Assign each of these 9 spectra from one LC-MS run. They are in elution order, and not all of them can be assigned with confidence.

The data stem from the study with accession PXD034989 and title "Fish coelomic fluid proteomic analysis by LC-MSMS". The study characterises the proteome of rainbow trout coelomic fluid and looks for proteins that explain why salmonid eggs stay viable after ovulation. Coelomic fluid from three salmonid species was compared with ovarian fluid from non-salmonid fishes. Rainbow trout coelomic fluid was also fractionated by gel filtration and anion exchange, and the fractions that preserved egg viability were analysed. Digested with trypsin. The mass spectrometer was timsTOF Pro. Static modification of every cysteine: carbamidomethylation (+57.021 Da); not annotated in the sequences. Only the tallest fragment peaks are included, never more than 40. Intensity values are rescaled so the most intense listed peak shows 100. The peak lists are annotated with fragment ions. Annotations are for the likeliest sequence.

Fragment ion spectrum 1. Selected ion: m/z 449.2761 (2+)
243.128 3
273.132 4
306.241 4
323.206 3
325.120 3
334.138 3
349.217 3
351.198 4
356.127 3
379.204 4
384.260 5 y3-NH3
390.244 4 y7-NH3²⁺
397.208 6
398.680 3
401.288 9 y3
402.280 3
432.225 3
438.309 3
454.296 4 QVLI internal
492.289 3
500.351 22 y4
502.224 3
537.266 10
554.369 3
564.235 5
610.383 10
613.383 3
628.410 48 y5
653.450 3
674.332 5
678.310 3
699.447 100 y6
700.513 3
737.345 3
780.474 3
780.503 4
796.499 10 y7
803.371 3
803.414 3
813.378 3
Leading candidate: TPAQVLIR
How sure: secure, 98%
Also possible: none close
Neutral mass: 896.538 Da

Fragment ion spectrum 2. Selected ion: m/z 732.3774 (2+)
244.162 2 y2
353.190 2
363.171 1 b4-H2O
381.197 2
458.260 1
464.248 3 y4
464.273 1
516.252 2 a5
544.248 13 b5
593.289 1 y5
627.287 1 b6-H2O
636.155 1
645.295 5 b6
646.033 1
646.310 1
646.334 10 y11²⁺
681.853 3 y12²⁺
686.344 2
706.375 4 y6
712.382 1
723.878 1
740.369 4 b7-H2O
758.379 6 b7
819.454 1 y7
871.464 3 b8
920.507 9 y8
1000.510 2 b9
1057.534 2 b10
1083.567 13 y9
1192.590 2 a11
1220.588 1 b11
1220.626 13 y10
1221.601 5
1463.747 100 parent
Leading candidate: TAAHYTLIEGYPK
How sure: secure, 99%
Also possible: none close
Neutral mass: 1462.740 Da

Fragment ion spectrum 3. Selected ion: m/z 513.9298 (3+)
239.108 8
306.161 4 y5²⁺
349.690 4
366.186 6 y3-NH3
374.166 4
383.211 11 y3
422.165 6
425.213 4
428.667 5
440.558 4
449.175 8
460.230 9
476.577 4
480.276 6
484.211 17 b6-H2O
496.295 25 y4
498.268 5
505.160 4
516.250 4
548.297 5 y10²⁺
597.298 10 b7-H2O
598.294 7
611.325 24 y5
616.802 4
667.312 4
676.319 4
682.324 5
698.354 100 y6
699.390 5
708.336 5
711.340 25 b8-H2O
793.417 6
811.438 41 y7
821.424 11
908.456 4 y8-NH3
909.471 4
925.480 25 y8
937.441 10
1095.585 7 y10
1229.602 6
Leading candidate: QGATSGLNLSDLHAR
How sure: secure, 99%
Also possible: none close
Neutral mass: 1538.768 Da

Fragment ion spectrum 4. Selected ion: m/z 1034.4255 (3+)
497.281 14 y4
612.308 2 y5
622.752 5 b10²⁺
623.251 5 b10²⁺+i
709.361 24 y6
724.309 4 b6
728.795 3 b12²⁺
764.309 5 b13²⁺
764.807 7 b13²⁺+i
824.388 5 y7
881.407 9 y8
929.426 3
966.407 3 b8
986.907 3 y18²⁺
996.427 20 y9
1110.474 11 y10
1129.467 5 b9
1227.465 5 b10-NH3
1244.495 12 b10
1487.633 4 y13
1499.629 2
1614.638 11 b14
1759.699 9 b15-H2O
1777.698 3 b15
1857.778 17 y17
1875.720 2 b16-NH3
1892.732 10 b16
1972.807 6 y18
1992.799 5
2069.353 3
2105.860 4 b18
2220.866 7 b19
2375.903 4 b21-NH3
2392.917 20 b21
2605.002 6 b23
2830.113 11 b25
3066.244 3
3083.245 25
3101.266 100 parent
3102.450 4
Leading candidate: NHPDLM[Oxidation]QNYDPDASYDVNDGDPDPQPR
How sure: secure, 99%
Also possible: none close
Neutral mass: 3100.255 Da

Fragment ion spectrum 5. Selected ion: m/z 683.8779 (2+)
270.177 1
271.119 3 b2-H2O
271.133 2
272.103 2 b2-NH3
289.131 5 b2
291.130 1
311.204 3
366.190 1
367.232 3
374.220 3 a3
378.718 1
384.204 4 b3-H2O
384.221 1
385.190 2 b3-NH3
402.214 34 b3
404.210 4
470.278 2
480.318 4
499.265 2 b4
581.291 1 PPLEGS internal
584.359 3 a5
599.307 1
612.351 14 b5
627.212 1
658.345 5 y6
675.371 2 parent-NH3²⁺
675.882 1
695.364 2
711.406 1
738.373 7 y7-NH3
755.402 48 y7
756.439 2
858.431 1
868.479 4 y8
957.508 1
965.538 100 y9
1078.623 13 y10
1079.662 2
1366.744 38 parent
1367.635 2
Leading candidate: CKLPLPPLEGSR
How sure: probable, 90%
Also possible: none close
Neutral mass: 1365.741 Da

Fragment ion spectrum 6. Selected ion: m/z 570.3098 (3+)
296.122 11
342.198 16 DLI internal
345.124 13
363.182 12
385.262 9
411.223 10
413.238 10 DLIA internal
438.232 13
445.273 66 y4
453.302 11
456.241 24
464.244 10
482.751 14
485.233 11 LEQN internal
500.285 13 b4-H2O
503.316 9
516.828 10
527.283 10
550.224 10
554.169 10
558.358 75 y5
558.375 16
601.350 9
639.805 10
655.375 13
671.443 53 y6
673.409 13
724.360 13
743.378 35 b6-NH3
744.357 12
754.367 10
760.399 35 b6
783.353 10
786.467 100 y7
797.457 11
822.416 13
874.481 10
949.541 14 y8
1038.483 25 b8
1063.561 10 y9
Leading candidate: FKLEQNYDLIANLK
How sure: probable, 90%
Also possible: none close
Neutral mass: 1707.908 Da

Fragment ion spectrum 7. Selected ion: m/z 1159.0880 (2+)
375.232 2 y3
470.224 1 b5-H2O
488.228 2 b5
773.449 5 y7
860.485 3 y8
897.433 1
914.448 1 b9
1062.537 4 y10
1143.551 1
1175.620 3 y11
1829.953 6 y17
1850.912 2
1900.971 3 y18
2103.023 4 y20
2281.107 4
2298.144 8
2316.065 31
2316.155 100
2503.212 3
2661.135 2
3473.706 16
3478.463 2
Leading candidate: TISDAPTDLEVLDSSPTSITVR
How sure: probable, 90%
Also possible: none close
Neutral mass: 2316.161 Da

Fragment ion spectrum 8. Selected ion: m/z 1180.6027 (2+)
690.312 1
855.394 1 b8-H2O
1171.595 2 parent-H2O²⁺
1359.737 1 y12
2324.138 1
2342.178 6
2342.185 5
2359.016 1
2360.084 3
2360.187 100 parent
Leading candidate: EPNQVSAFQGPLTLNQLAYNR
How sure: uncertain, 60%
Also possible: none close
Neutral mass: 2359.191 Da

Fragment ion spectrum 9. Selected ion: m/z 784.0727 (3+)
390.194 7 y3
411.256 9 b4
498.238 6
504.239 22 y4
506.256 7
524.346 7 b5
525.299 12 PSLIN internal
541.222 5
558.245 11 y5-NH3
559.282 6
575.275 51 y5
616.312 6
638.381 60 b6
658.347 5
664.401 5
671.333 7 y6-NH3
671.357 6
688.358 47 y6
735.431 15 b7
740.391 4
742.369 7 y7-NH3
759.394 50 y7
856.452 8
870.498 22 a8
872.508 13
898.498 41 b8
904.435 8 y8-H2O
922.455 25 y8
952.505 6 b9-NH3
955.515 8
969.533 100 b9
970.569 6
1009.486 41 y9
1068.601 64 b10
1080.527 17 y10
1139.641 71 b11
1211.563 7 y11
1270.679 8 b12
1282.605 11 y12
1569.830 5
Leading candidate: LPSLINPYAVAMASYALANENK
How sure: secure, 99%
Also possible: none close
Neutral mass: 2349.196 Da